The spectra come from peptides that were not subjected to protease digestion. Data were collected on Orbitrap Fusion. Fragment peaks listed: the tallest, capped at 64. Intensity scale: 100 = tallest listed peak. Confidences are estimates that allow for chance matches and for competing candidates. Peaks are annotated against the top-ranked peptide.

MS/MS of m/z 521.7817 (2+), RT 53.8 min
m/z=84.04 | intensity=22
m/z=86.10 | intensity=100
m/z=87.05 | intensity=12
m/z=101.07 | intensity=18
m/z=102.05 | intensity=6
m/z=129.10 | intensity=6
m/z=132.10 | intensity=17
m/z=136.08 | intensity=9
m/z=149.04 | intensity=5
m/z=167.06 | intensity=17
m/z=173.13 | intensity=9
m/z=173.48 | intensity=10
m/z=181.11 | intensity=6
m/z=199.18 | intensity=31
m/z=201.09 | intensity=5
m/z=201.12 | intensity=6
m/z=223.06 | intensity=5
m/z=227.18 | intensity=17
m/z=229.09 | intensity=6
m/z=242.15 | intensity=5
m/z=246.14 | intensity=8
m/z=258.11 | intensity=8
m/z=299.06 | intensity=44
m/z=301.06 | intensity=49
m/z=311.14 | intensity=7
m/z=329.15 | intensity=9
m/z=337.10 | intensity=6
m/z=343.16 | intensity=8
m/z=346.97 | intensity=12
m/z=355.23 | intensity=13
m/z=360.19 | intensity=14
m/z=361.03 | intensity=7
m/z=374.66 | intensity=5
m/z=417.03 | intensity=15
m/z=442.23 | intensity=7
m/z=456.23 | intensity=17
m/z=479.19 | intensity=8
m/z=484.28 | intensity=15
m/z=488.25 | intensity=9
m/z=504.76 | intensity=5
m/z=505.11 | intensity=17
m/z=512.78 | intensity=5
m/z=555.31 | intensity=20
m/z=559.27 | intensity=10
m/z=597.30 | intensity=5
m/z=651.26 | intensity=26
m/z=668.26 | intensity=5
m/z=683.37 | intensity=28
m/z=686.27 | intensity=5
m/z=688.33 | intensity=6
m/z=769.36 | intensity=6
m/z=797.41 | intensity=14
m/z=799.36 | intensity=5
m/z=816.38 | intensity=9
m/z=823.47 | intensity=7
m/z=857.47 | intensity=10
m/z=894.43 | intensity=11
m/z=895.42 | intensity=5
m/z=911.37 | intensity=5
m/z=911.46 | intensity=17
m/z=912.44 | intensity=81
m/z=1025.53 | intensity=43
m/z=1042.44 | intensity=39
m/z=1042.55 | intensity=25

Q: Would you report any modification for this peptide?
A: No reportable modification.

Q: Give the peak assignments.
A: 132.10 = y1 +L, 246.14 = y2 +N, 360.19 = y3 +N, 488.25 = y4 +Q, 688.33 = y6 +EA, 816.38 = y7 +Q, 227.18 = b2 +LL, 355.23 = b3 +Q, 484.28 = b4 +E, 555.31 = b5 +A, 683.37 = b6 +Q, 797.41 = b7 +N, 911.46 = b8 +N, 343.16 = y3-NH3, 799.36 = y7-NH3, 912.44 = y8-NH3, 894.43 = b8-NH3, 199.18 = a2, 512.78 = parent-H2O(2+), 1042.55 = parent, 201.09 = internal-EA, 229.09 = internal-NN, 242.15 = internal-LQ, 258.11 = internal-QE, 311.14 = internal-QEA-H2O, 329.15 = internal-QEA, 442.23 = internal-LQEA, 84.04 = E-H2O immonium, 86.10 = L/I immonium, 87.05 = N immonium, 101.07 = Q immonium, 102.05 = E immonium

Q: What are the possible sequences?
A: LLQEAQNNL
Confidence: 99%